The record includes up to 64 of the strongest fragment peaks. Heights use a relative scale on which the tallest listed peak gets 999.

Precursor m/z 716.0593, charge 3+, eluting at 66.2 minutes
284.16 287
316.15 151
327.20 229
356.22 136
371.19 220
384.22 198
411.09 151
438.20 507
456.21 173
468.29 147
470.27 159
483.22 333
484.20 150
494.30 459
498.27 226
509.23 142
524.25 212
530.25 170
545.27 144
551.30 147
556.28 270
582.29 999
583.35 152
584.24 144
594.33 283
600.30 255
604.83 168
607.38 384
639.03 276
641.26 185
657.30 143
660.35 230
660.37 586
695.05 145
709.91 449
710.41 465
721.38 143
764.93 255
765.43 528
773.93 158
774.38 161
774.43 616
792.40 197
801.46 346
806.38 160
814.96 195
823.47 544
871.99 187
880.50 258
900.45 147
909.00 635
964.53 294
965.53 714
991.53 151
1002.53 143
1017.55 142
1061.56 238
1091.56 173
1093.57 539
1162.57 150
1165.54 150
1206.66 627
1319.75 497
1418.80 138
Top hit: ESIGNVQVLLEYH(cam)IAYLK, fairly high
Calculated monoisotopic mass: 2145.1470 Da
Mass error: +4.2 ppm
Share of listed intensity explained: 60%
Bond coverage: 13 of 17
From protein: RNA-binding protein FXR1 (FXR1, P51114)
Species: Homo sapiens
Measured neutral mass: 2145.156 Da
Peaks accounted for:
284.16 287 none
316.15 151 none
327.20 229 internal VQV
356.22 136 internal LLE
371.19 220 none
384.22 198 internal IGNV
411.09 151 none
438.20 507 none
456.21 173 none
468.29 147 none
470.27 159 none
483.22 333 b5-H2O
484.20 150 b5-NH3
494.30 459 y4
498.27 226 none
509.23 142 none
524.25 212 none
530.25 170 none
545.27 144 none
551.30 147 none
556.28 270 none
582.29 999 b6-H2O
583.35 152 none
584.24 144 none
594.33 283 none
600.30 255 b6
604.83 168 none
607.38 384 y5
639.03 276 none
641.26 185 none
657.30 143 none
660.35 230 none
660.37 586 y10++
695.05 145 none
709.91 449 y11++
710.41 465 y11++ isotope
721.38 143 none
764.93 255 y12-H2O++
765.43 528 y12-NH3++
773.93 158 y12++
774.38 161 none
774.43 616 none
792.40 197 none
801.46 346 y6
806.38 160 none
814.96 195 y13-NH3++
823.47 544 y13++
871.99 187 y14-NH3++
880.50 258 y14++
900.45 147 none
909.00 635 y15++
964.53 294 y7
965.53 714 y16++
991.53 151 b17-H2O++
1002.53 143 none
1017.55 142 none
1061.56 238 none
1091.56 173 none
1093.57 539 y8
1162.57 150 none
1165.54 150 none
1206.66 627 y9
1319.75 497 y10
1418.80 138 y11

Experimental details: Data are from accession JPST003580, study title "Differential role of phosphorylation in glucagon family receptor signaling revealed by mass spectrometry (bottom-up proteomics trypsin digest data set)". Organism of origin: Homo sapiens. The study asks which C-terminal tail residues of glucagon-family class B1 GPCRs (GCGR, GIPR, GLP-1R) become phosphorylated after agonist stimulation. In this bottom-up dataset, HEK293-derived cells transiently expressing FLAG-tagged GCGR or GIPR were stimulated for 10 min with 1 µM native peptide agonist or DMSO vehicle. In a further GCGR experiment, cells were treated with a biotinylated agonist or antagonist and the receptor was enriched on streptavidin. Receptors were immunoprecipitated or enriched and digested with trypsin for phosphopeptide quantification. Digested with trypsin.